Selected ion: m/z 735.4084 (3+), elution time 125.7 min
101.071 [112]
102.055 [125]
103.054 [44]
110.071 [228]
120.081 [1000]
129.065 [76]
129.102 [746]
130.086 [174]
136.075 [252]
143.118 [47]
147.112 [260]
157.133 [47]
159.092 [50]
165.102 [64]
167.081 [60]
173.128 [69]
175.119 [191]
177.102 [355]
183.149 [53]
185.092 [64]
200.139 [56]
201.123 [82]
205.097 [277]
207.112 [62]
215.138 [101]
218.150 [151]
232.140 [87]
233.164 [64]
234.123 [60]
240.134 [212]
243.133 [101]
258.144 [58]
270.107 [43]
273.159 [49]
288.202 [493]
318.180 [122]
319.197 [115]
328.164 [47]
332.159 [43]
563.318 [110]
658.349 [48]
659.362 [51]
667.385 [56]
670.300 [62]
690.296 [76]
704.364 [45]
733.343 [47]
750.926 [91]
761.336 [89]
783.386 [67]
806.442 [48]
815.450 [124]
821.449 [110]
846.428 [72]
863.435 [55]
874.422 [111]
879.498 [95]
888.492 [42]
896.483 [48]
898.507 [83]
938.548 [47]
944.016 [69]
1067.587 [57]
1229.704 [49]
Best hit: GFLEKESAIVSRPLNPFTAK (prob. 99%)
Formula: C101H162N26O29 | Calculated mass: 2203.2001 Da | Precursor mass error: +1.5 ppm | Backbone bonds with an ion: 11 of 19 | Protein: Nitric oxide synthase-interacting protein (NOSIP, Q9Y314) | Location: 113-132 | Organism: Homo sapiens | Measured neutral mass: 2203.203 Da | Stretches of unproven order: G1-F2, S7-I9, V10-R12, P13-N15, P16-F17
Identified fragments: 147.11 -> y1 | 218.15 -> y2 | 319.20 -> y3 | 563.32 -> y5 | 1229.70 -> y11 | 750.93 -> y14^2+ | 815.45 -> y15^2+ | 879.50 -> y16^2+ | 944.02 -> y17^2+ | 205.10 -> b2 | 318.18 -> b3 | 704.36 -> b6 | 659.36 -> b12^2+ | 821.45 -> b15^2+ | 129.10 -> y1-H2O | 130.09 -> y1-NH3 | 200.14 -> y2-H2O | 201.12 -> y2-NH3 | 273.16 -> y5-H2O^2+ | 806.44 -> y15-H2O^2+ | 177.10 -> a2 | 215.14 -> internal-LE-CO | 240.13 -> internal-EK-H2O | 243.13 -> internal-LE | 258.14 -> internal-EK | 102.06 -> immonium E | 120.08 -> immonium F

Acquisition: The sample under study is from Homo sapiens. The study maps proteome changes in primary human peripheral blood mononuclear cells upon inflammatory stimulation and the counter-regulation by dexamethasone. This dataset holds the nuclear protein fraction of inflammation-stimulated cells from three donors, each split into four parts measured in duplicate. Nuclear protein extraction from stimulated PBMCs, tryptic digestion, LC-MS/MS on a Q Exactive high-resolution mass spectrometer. Enzyme used for proteolysis: trypsin. Ions fragmented via HCD.